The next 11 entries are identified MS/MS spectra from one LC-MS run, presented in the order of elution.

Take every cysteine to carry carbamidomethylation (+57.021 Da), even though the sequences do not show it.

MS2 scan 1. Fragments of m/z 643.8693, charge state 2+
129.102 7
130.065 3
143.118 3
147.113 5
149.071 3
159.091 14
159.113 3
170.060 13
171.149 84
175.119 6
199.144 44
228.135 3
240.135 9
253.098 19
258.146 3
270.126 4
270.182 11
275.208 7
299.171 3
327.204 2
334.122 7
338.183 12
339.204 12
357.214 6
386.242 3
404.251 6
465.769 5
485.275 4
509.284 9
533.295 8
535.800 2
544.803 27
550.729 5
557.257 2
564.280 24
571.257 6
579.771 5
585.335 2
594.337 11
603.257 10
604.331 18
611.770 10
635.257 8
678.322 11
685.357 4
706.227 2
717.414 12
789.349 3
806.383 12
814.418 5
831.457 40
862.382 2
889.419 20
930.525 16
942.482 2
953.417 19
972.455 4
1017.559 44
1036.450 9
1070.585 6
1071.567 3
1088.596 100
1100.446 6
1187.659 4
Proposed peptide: VVASVNLAEEKK - 99%
PTMs: none | Molecular formula: C56H99N15O19 | Calculated monoisotopic mass: 1285.7242 Da | Matched intensity: 66% | Protein: Outer envelope pore protein 24, chloroplastic (OEP24, O49929) | Taxon: Pisum sativum
Peaks accounted for: {"y1-H2O": 129.102, "y1": 147.113, "a2": 171.149, "b2": 199.144, "int NL": 228.135, "int EK-H2O": 240.135, "int EK": 258.146, "b3": 270.182, "y2": 275.208, "int NLA": 299.171, "int VNL": 327.204, "b4-H2O": 339.204, "b4": 357.214, "y3-H2O": 386.242, "y3": 404.251, "y8 2+": 465.769, "y9 2+": 509.284, "y4": 533.295, "y10-H2O 2+": 535.800, "y10 2+": 544.803, "y11-H2O 2+": 585.335, "y11 2+": 594.337, "y5": 604.331, "y6": 717.414, "y7": 831.457, "y8": 930.525, "y9": 1017.559, "y10-H2O": 1070.585, "y10-NH3": 1071.567, "y10": 1088.596, "y11": 1187.659}
Apparently also in the isolation window: WM[Oxidation]M[Oxidation]QNPEYR (2+), giving y1 175.119, b2 334.122, y2 338.183, y4 564.280, y5 678.322, y6 806.383, y7 953.417, y8 1100.446

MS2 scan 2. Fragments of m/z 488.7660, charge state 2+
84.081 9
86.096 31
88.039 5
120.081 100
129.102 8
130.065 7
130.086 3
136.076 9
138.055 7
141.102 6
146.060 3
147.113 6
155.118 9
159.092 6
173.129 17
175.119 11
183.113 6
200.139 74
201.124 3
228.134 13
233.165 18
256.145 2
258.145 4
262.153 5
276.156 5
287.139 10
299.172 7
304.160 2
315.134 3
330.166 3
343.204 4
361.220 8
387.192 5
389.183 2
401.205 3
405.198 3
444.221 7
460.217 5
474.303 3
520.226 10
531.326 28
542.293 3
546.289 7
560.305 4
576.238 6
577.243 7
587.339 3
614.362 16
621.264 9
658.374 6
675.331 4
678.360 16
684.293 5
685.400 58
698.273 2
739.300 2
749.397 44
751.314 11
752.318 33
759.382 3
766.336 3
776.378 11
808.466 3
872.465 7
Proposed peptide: NIAM[Oxidation]GIVSR - 99%
PTMs: oxidation on M4 | Molecular formula: C40H73N13O13S | Calculated monoisotopic mass: 975.5172 Da | Matched intensity: 43%
Peaks accounted for: {"L/I immonium": 86.096, "y1": 175.119, "a2": 200.139, "b2": 228.134, "y2": 262.153, "b3": 299.172, "y3": 361.220, "int IAM[Oxidation]G": 389.183, "y4": 474.303, "y5": 531.326, "y6-CH4SO": 614.362, "y6": 678.360, "y7-CH4SO": 685.400, "y7": 749.397}

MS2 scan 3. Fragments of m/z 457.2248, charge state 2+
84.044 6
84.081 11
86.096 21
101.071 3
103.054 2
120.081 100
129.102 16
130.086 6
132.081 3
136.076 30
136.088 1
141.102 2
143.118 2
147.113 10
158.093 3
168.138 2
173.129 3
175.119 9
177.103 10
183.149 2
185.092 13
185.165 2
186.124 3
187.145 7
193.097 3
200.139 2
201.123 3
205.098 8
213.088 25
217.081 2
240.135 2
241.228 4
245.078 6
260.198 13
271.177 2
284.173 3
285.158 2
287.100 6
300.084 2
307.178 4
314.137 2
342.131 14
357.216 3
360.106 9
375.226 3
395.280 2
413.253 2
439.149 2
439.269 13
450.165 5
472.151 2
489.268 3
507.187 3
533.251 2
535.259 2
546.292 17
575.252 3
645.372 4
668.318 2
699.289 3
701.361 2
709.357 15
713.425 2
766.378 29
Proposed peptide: FGYGNDLK - 99%
PTMs: none | Molecular formula: C42H60N10O13 | Calculated monoisotopic mass: 912.4341 Da | Matched intensity: 62% | Protein: Mitochondrial Rho GTPase (KIW84_061693, A0A9D4W4X0) | Taxon: Pisum sativum
Peaks accounted for: {"K-NH3 immonium": 84.081, "L/I immonium": 86.096, "F immonium": 120.081, "y1-H2O": 129.102, "y1-NH3": 130.086, "Y immonium": 136.076, "y1": 147.113, "a2": 177.103, "b2": 205.098, "y2": 260.198, "int GND": 287.100, "y3-H2O": 357.216, "y3": 375.226, "int YGND": 450.165, "y4": 489.268, "y5": 546.292, "y6": 709.357, "y7": 766.378}

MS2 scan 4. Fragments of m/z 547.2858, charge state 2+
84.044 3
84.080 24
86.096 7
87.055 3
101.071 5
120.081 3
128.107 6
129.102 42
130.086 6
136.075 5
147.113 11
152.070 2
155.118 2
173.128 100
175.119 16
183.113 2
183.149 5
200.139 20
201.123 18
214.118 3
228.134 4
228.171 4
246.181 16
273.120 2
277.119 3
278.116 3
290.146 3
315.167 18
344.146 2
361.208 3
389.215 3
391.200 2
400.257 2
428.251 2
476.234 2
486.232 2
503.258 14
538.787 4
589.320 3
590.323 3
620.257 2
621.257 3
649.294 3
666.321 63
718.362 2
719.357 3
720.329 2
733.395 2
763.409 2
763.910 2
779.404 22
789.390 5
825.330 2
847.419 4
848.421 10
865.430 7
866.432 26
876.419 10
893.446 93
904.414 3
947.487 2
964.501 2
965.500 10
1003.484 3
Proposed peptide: TVNIYNVDR - 99%
PTMs: none | Molecular formula: C47H76N14O16 | Calculated monoisotopic mass: 1092.5564 Da | Matched intensity: 64% | Protein: glutamate synthase (ferredoxin) (KIW84_032656, A0A9D4XTP6) | Taxon: Pisum sativum
Peaks accounted for: {"L/I immonium": 86.096, "N immonium": 87.055, "Y immonium": 136.075, "a2": 173.128, "y1": 175.119, "b2-H2O": 183.113, "int NI-CO": 200.139, "b2": 201.123, "int VN": 214.118, "int NI": 228.134, "y2-NH3": 273.120, "int YN": 278.116, "y2": 290.146, "b3": 315.167, "y3": 389.215, "int NIY": 391.200, "a4": 400.257, "b4": 428.251, "y4-NH3": 486.232, "y4": 503.258, "y5-NH3": 649.294, "y5": 666.321, "y6": 779.404, "y7-NH3": 876.419, "y7": 893.446}
Apparently also in the isolation window: KVFEIDDVK (2+), giving y1 147.113, b2 228.171, y2 246.181, y3 361.208, y4 476.234, y5 589.320, y6 718.362, b7 847.419, y7 865.430, y8 964.501

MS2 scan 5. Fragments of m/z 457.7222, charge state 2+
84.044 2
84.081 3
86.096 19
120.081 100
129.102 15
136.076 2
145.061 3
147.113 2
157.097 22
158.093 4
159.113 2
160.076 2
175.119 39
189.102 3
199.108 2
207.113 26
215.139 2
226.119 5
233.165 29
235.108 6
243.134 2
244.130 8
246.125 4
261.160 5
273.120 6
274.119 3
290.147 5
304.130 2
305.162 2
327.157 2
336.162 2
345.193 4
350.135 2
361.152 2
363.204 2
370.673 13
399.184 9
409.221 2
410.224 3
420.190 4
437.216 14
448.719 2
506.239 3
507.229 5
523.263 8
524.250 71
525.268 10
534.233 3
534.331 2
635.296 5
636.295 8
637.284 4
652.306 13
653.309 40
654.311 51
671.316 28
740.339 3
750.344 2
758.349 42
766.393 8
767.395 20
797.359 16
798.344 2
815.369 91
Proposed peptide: VGSFSFDR - 99%
PTMs: none | Molecular formula: C41H59N11O13 | Calculated monoisotopic mass: 913.4294 Da | Matched intensity: 71% | Protein: AIG1-type G domain-containing protein (KIW84_014572, A0A9D5GZA4) | Taxon: Pisum sativum
Peaks accounted for: {"F immonium": 120.081, "a2": 129.102, "int GS": 145.061, "b2": 157.097, "y1-NH3": 158.093, "y1": 175.119, "int SF-CO": 207.113, "b3-H2O": 226.119, "int SF": 235.108, "b3": 244.130, "y2-NH3": 273.120, "y2": 290.147, "y5-H2O 2+": 327.157, "y5 2+": 336.162, "int SFD": 350.135, "y6-H2O 2+": 370.673, "y7-H2O 2+": 399.184, "y3-NH3": 420.190, "y3": 437.216, "precursor-H2O 2+": 448.719, "y4-H2O": 506.239, "y4": 524.250, "y5-H2O": 653.309, "y5": 671.316, "y6": 758.349, "y7-H2O": 797.359, "y7-NH3": 798.344, "y7": 815.369}

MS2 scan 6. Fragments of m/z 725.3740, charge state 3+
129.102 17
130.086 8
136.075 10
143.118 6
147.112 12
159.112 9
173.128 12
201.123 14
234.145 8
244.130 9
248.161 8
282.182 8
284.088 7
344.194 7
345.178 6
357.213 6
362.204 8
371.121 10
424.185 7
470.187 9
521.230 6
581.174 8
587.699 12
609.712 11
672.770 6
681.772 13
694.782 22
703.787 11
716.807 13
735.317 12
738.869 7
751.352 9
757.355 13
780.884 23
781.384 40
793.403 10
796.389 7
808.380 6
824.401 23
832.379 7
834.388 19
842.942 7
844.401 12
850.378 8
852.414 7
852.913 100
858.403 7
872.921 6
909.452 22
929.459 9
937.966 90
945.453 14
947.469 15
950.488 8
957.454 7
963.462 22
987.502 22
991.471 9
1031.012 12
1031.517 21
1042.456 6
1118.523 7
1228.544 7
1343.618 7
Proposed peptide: LSVGLGGNSIERPTNTTDQSK - 99%
PTMs: none | Molecular formula: C89H152N28O35 | Calculated monoisotopic mass: 2173.0975 Da | Matched intensity: 50%
Peaks accounted for: {"y1-H2O": 129.102, "y1-NH3": 130.086, "y1": 147.112, "a2": 173.128, "b2": 201.123, "y2": 234.145, "int SVG": 244.130, "b3-H2O": 282.182, "y3-H2O": 344.194, "y3-NH3": 345.178, "b4": 357.213, "y3": 362.204, "y13 2+": 738.869, "y15 2+": 824.401, "y16-NH3 2+": 844.401, "y16 2+": 852.913, "y17 2+": 909.452, "y18-NH3 2+": 929.459, "y18 2+": 937.966, "y19 2+": 987.502, "y9": 991.471, "y20 2+": 1031.012, "y20 2+ iso1": 1031.517}

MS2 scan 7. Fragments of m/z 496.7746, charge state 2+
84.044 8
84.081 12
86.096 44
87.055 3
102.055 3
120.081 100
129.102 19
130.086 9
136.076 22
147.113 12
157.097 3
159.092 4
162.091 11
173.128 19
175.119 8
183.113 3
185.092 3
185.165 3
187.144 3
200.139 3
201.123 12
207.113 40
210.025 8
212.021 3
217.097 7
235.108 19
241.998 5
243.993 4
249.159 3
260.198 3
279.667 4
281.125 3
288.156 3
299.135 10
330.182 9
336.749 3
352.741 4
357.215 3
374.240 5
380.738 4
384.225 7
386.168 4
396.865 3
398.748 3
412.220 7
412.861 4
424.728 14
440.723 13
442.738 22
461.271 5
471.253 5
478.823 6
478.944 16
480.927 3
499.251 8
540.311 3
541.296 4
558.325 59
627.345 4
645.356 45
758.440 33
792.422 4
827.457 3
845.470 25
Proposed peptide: FSLSPSNIK - 99%
PTMs: none | Molecular formula: C45H73N11O14 | Calculated monoisotopic mass: 991.5338 Da | Matched intensity: 72% | Protein: 4-(cytidine 5'-diphospho)-2-C-methyl-D-erythritol kinase (KIW84_055507, A0A9D4WX03) | Taxon: Pisum sativum
Peaks accounted for: {"K-NH3 immonium": 84.081, "L/I immonium": 86.096, "N immonium": 87.055, "F immonium": 120.081, "y1-H2O": 129.102, "y1-NH3": 130.086, "y1": 147.113, "int SP-CO": 157.097, "int SL-CO": 173.128, "int SL-H2O": 183.113, "int SP": 185.092, "int SL": 201.123, "a2": 207.113, "b2-H2O": 217.097, "b2": 235.108, "y2": 260.198, "y5 2+": 279.667, "int PSN-H2O": 281.125, "int SLS": 288.156, "int PSN": 299.135, "b3-H2O": 330.182, "y3-NH3": 357.215, "y3": 374.240, "int SPSN": 386.168, "int PSNI": 412.220, "y4": 461.271, "y5-H2O": 540.311, "y5-NH3": 541.296, "y5": 558.325, "y6-H2O": 627.345, "y6": 645.356, "y7": 758.440, "y8-H2O": 827.457, "y8": 845.470}

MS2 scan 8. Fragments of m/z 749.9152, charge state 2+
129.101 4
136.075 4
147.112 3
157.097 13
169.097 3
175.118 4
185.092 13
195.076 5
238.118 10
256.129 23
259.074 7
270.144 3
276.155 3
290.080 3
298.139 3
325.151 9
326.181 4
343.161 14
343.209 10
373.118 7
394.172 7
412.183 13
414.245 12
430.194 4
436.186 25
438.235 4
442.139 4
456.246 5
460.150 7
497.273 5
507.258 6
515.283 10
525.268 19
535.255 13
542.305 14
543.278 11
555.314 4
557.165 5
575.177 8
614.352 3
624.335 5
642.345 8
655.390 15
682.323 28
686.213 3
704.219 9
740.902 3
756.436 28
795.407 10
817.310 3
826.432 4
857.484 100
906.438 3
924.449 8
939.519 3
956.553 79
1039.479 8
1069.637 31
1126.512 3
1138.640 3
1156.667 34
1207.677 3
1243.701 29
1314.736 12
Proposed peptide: SPASSLVTTIQAPAR - 99%
PTMs: none | Molecular formula: C64H111N19O22 | Calculated monoisotopic mass: 1497.8151 Da | Matched intensity: 72% | Protein: Large ribosomal subunit protein uL10c (KIW84_040229, A0A9D4X4R9) | Taxon: Pisum sativum
Peaks accounted for: {"a2": 157.097, "int PA": 169.097, "y1": 175.118, "b2": 185.092, "b3-H2O": 238.118, "b3": 256.129, "b4-H2O": 325.151, "y3-NH3": 326.181, "b4": 343.161, "y3": 343.209, "b5-H2O": 412.183, "y4": 414.245, "b5": 430.194, "int PASSL": 456.246, "a6": 515.283, "b6-H2O": 525.268, "y5": 542.305, "b6": 543.278, "int PASSLV": 555.314, "a7": 614.352, "b7-H2O": 624.335, "b7": 642.345, "y6": 655.390, "y7": 756.436, "b9-H2O": 826.432, "y8": 857.484, "b10-H2O": 939.519, "y9": 956.553, "y10": 1069.637, "y11": 1156.667, "y12": 1243.701, "y13": 1314.736}

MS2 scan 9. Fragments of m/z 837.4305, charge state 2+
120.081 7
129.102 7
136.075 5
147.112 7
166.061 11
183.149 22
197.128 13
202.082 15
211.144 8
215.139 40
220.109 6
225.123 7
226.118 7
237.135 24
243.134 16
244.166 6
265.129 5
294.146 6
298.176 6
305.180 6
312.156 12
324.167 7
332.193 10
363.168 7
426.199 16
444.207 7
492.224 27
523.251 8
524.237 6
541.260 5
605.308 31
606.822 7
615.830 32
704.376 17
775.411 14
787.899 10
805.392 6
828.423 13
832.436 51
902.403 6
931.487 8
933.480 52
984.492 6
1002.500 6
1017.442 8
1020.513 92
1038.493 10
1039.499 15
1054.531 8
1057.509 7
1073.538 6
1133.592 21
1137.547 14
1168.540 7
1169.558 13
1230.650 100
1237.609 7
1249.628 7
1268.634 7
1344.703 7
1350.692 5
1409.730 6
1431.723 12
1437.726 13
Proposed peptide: EISNPLSTGAVLCGQK - 99%
PTMs: only the fixed ones | Molecular formula: C70H120N20O25S | Calculated monoisotopic mass: 1672.8454 Da | Matched intensity: 71% | Protein: FAD-binding FR-type domain-containing protein (KIW84_065957, A0A9D5AAH0) | Taxon: Pisum sativum
Peaks accounted for: {"y1-H2O": 129.102, "y1": 147.112, "int PL-CO": 183.149, "int SN": 202.082, "int PL": 211.144, "a2": 215.139, "b2-H2O": 225.123, "b2": 243.134, "int PLS": 298.176, "b3-H2O": 312.156, "y3": 332.193, "b4-H2O": 426.199, "b4": 444.207, "y4": 492.224, "b5-H2O": 523.251, "b5-NH3": 524.237, "b5": 541.260, "y5": 605.308, "y12-H2O 2+": 606.822, "y12 2+": 615.830, "y6": 704.376, "y7": 775.411, "precursor-H2O 2+": 828.423, "y8": 832.436, "y9": 933.480, "y10-H2O": 1002.500, "y10": 1020.513, "y11": 1133.592, "y12": 1230.650, "y13": 1344.703, "y14": 1431.723}

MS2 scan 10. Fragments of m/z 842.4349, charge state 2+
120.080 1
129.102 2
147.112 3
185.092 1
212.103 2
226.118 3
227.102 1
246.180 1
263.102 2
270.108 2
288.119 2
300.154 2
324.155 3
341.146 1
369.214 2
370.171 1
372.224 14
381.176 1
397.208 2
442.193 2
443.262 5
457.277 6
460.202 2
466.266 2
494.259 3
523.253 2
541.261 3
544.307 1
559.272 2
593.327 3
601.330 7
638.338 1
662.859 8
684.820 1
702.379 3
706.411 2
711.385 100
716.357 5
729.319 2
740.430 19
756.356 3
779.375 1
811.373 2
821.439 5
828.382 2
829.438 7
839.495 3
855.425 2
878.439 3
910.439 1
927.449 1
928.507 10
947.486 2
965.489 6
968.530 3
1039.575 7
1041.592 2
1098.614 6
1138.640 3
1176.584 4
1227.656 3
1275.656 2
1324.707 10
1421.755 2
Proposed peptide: FDPPEGIVIDGSPNVK - 99%
PTMs: none | Molecular formula: C76H118N18O25 | Calculated monoisotopic mass: 1682.8516 Da | Matched intensity: 64% | Protein: L-ascorbate peroxidase (KIW84_052616, A0A9D4WQH1) | Taxon: Pisum sativum
Peaks accounted for: {"F immonium": 120.080, "y1-H2O": 129.102, "y1": 147.112, "int SP": 185.092, "int PN": 212.103, "int PE": 227.102, "y2": 246.180, "b2": 263.102, "int EGI": 300.154, "int PPE": 324.155, "int PPEG": 381.176, "int PEGI": 397.208, "y4": 457.277, "int PPEGI": 494.259, "y5": 544.307, "int PPEGIV": 593.327, "y6": 601.330, "y13 2+": 662.859, "y14-H2O 2+": 702.379, "y14 2+": 711.385, "y7": 716.357, "b7": 756.356, "y8": 829.438, "b8": 855.425, "y9": 928.507, "y10": 1041.592, "y11": 1098.614, "y12": 1227.656, "y13": 1324.707, "y14": 1421.755}
Apparently also in the isolation window: ADTATVSNTGPSANVVAEVPSIAPQK (3+), giving b3 288.119, y3 372.224, y4 443.262, b5 460.202, b6 559.272, y7 740.430, y8 839.495, y10 1039.575, y11 1138.640

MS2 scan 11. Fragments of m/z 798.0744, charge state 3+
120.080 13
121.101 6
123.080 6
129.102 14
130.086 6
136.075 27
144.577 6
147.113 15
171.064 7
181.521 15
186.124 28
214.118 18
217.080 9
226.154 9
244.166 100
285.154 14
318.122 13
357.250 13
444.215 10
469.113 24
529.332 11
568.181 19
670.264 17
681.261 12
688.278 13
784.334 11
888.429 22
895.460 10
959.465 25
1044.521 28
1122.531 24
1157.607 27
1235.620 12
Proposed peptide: NVAAGM[Oxidation]TGGLAYILDEDNTLIPK - 90%
PTMs: oxidation on M6 | Molecular formula: C104H170N26O36S | Calculated monoisotopic mass: 2391.1992 Da | Matched intensity: 67% | Protein: glutamate synthase (ferredoxin) (KIW84_032656, A0A9D4XTP6) | Taxon: Pisum sativum
Peaks accounted for: {"y1-H2O": 129.102, "y1-NH3": 130.086, "Y immonium": 136.075, "y1": 147.113, "a2": 186.124, "b2": 214.118, "y2-H2O": 226.154, "y2": 244.166, "b3": 285.154, "y3": 357.250, "b10": 888.429, "b11-CH4SO": 895.460, "b11": 959.465, "y9": 1044.521, "b12": 1122.531, "y10": 1157.607, "b13": 1235.620}

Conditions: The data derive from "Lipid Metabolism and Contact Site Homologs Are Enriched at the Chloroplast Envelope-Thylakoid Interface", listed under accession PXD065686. The analysed material came from Lathyrus oleraceus. Sample details: material: chloroplast membrane fraction; extract: sucrose gradient membrane fraction, in-gel tryptic digest. Proteins were subjected to digestion with trypsin. Mass spectrometer used: Orbitrap Eclipse.